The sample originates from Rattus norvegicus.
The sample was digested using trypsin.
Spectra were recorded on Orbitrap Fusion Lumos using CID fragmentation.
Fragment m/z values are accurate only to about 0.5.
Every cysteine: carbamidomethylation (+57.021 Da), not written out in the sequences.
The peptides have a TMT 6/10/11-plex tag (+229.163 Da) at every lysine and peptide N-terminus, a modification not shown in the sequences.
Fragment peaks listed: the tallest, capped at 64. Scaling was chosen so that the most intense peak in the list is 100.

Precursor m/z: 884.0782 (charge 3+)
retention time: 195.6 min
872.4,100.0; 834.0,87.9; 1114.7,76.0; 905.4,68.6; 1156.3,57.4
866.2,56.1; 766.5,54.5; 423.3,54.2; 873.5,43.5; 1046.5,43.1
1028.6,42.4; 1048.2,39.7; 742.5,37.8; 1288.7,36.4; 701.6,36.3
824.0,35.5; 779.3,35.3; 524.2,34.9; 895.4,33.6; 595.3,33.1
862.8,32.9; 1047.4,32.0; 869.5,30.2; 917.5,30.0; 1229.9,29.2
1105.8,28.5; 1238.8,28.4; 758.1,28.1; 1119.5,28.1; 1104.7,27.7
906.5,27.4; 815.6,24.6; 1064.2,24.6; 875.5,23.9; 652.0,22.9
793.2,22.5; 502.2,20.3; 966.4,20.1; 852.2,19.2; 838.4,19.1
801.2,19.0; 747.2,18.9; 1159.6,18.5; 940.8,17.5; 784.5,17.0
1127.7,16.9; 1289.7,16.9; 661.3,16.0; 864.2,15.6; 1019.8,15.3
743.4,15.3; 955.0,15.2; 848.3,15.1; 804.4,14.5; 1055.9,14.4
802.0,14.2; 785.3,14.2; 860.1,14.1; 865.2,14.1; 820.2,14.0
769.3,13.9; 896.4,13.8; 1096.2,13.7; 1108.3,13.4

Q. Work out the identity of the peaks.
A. 423.3 y3, 524.2 y4, 595.3 y5, 742.5 y6, 743.4 y6 isotope, 766.5 b11++, 804.4 b5, 824.0 b12++, 905.4 y7, 906.5 y7 isotope, 917.5 b6, 955.0 b14++, 1028.6 b15++, 1046.5 b7, 1047.4 b7 isotope, 1064.2 b16++, 1114.7 b17++, 1119.5 y9, 1159.6 b8, 1238.8 b19++, 1288.7 b9, 1289.7 b9 isotope

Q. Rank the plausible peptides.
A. ELCDGLELENEDVYM(+15.99)ATTFR (confidence 0.99)

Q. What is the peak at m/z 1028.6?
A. Identity of m/z 1028.6: b15++ - the first 15 residues (ELCDGLELENEDVYM), charge 2+.

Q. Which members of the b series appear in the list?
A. b5, b6, b7, b8, b9, b11, b12, b14, b15, b16, b17 and b19.

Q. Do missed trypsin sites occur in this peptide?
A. No.

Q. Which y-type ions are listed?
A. y3, y4, y5, y6, y7 and y9.